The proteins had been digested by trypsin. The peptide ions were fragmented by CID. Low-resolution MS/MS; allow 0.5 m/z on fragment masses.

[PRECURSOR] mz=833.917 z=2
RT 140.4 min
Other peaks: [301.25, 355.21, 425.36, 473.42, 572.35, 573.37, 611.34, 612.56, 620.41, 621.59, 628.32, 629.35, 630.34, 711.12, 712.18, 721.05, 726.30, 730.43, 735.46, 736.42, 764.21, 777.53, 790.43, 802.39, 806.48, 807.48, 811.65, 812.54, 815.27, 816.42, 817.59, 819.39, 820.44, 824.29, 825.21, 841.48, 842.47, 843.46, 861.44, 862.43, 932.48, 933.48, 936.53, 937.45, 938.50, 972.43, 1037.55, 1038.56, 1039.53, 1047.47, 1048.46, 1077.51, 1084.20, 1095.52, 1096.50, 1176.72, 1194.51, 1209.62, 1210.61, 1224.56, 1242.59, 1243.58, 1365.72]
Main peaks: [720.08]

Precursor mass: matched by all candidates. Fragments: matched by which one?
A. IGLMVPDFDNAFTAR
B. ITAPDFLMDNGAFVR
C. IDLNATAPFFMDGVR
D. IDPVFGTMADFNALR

Answer: D
A count of matched b and y ions gives 3 for A, 1 for B, 4 for C and 19 for D.

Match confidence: very strong
Annotation: b4 at 425.36, y4 at 473.42, b5 at 572.35, b5 isotope at 573.37, b6-H2O at 611.34, y5 at 620.41, b6 at 629.35, b6 isotope at 630.34, y13-H2O 2+ at 711.12, y13 2+ at 720.08, b7 at 730.43, y6 at 735.46, y6 isotope at 736.42, y14 2+ at 777.53, y7 at 806.48, y7 isotope at 807.48, b8-H2O at 843.46, b8 at 861.44, b8 isotope at 862.43, b9 at 932.48, b9 isotope at 933.48, y8 at 937.45, y8 isotope at 938.50, y9 at 1038.56, y9 isotope at 1039.53, b10 at 1047.47, b10 isotope at 1048.46, y10-H2O at 1077.51, y10 at 1095.52, y10 isotope at 1096.50, b11 at 1194.51, y11-H2O at 1224.56, y11 at 1242.59, y11 isotope at 1243.58